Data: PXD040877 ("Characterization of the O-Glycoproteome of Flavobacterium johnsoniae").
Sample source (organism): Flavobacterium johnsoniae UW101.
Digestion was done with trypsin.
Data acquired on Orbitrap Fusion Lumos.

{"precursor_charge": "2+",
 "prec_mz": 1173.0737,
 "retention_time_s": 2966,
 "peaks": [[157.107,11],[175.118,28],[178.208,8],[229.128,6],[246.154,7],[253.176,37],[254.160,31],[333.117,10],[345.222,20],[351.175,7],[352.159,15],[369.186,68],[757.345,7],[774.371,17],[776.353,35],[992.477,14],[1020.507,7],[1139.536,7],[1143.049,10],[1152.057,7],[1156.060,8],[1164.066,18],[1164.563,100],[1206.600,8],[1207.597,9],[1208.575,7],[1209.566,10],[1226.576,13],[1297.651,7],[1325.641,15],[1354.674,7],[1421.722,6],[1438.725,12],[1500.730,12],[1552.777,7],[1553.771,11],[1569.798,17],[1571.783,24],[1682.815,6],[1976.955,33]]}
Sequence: RPDYIEAFFSVINW[+31.9898]TEVAR
Probability: 85%
Calculated monoisotopic mass: 2344.1488 Da | Precursor mass error: -6.8 ppm | Intensity explained: 84% | Bonds covered: 13 of 18 | Source protein: Superoxide dismutase (Fjoh_1129, A5FKV6) | Location: 179-197 | Neutral mass: 2344.133 Da | Residues the ladder does not order: R1-P2, Y4-E6, W14-E16
Peak labels: 157.11 -> y1-H2O, 175.12 -> y1, 229.13 -> y2-NH3, 246.15 -> y2, 254.16 -> b2, 333.12 -> internal-NW[+31.9898], 345.22 -> y3, 351.18 -> b3-H2O, 352.16 -> b3-NH3, 369.19 -> b3, 757.35 -> b6-NH3, 774.37 -> b6, 776.35 -> y6-NH3, 992.48 -> b8, 1020.51 -> y8, 1139.54 -> b9, 1164.07 -> prec-H2O(2+), 1164.56 -> prec-NH3(2+), 1206.60 -> y10, 1207.60 -> y10 M+1, 1208.58 -> b10-H2O, 1226.58 -> b10, 1297.65 -> a11, 1325.64 -> b11, 1438.73 -> b12, 1500.73 -> y12, 1552.78 -> b13, 1553.77 -> y13-H2O, 1571.78 -> y13, 1682.82 -> y14-H2O, 1976.96 -> y16